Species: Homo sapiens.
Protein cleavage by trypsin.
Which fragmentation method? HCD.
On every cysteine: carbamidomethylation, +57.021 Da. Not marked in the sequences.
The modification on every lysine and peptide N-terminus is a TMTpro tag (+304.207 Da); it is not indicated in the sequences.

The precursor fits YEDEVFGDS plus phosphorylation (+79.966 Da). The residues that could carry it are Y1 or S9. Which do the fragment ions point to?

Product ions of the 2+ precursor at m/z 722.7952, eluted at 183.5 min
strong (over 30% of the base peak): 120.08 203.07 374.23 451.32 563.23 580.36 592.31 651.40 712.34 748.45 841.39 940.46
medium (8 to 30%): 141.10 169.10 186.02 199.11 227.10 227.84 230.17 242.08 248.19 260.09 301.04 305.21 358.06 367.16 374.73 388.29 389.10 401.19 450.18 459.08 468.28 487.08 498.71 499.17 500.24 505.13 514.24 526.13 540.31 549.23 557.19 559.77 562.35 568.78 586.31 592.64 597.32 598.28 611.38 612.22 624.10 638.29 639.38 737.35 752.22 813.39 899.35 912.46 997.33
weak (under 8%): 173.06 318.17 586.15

YEDEVFGDS[Phospho], modified at S9. The observation of b3 at 712.34, b4 at 841.39 and b5 at 940.46 is consistent with S9 and inconsistent with Y1.

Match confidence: almost certain
Fragment matches:
y1	186.02
y2	301.04
y3	358.06
y4	505.13
b1	468.28
b2	597.32
b3	712.34
b4	841.39
b5	940.46
y2-H3PO4	203.07
y3-H3PO4	260.09
a4	813.39
a5	912.46
immonium F	120.08
whole tag	305.21